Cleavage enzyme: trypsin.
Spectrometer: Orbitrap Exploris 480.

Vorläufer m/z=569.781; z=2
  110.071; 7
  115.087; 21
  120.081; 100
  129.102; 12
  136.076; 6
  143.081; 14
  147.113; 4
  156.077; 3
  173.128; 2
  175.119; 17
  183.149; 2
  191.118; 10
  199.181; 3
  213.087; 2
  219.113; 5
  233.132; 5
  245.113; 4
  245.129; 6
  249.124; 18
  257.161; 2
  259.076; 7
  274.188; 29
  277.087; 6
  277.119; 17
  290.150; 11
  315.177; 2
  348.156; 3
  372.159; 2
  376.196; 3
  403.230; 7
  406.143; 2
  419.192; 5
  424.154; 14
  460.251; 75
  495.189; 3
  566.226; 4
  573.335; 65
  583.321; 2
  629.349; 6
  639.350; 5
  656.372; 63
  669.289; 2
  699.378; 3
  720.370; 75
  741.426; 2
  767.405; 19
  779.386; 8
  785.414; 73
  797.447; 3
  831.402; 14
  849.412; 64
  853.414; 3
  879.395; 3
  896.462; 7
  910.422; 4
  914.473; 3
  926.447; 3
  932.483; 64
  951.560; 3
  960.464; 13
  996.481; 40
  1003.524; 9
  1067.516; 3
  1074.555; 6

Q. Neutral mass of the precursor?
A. 1137.547 Da [(m/z − 1.00728) × 2].

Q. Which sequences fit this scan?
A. {"AAFEM[Oxidation]IGEVR": "99%"}

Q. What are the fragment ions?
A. a2 at 115.087; immonium F at 120.081; b2 at 143.081; y1 at 175.119; internal-AF-CO at 191.118; internal-AF at 219.113; internal-FE-CO at 249.124; y2-NH3 at 257.161; internal-EM[Oxidation]-H2O at 259.076; y2 at 274.188; internal-EM[Oxidation] at 277.087; internal-FE at 277.119; b3 at 290.150; internal-AFE at 348.156; y3 at 403.230; internal-FEM[Oxidation]-H2O at 406.143; b4 at 419.192; internal-FEM[Oxidation] at 424.154; y4 at 460.251; internal-AFEM[Oxidation] at 495.189; b5 at 566.226; y5 at 573.335; y6-CH4SO at 656.372; y6 at 720.370; y7-CH4SO at 785.414; y7-H2O at 831.402; y7 at 849.412; y8-CH4SO at 932.483; y8 at 996.481; y9-CH4SO at 1003.524; y9 at 1067.516

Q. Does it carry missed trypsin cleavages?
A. There are none.